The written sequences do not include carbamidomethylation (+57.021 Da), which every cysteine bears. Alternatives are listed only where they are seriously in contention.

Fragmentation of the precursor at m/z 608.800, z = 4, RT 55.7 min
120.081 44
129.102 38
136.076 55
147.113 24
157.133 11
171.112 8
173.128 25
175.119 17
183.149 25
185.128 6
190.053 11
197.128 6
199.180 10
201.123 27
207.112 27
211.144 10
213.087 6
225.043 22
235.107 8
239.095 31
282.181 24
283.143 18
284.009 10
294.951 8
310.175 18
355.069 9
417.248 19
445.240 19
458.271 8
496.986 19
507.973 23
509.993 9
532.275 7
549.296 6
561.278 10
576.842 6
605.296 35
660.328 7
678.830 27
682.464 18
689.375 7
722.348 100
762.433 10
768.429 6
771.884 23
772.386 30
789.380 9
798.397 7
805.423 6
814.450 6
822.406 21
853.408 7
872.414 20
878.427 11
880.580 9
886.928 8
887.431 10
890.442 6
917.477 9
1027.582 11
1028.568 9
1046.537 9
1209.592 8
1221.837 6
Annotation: 147.113 -> y1; 310.175 -> y2; 561.278 -> y4; 689.375 -> y5; 917.477 -> y7; 1046.537 -> y8; 1209.592 -> y9; 605.296 -> y9++; 678.830 -> y10++; 722.348 -> y11++; 771.884 -> y12++; 822.406 -> y13++; 886.928 -> y14++; 211.144 -> b2; 282.181 -> b3; 445.240 -> b4; 532.275 -> b5; 660.328 -> b6; 789.380 -> b7; 129.102 -> y1-H2O; 878.427 -> y14-NH3++; 872.414 -> b8-H2O; 183.149 -> a2; 417.248 -> a4; 157.133 -> internal LA-CO; 173.128 -> internal TV-CO; 185.128 -> internal LA; 201.123 -> internal TV; 207.112 -> internal AY-CO; 235.107 -> internal AY; 120.081 -> imm(F); 136.076 -> imm(Y); 772.386 -> y12++ isotope; 887.431 -> y14++ isotope
Assignment: PLAYSQETVSFYEDLKNHYK [0.99]
Calculated mass: 2431.1696 Da; Share of listed intensity explained: 69%; Bonds covered: 16 of 19; From protein: Multiple inositol polyphosphate phosphatase 1 (MINPP1, Q9UNW1); Order not fixed by the main ion series: P1-L2, D14-L15, N17-H18

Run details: The sample was sourced from Homo sapiens. Fragmented using HCD.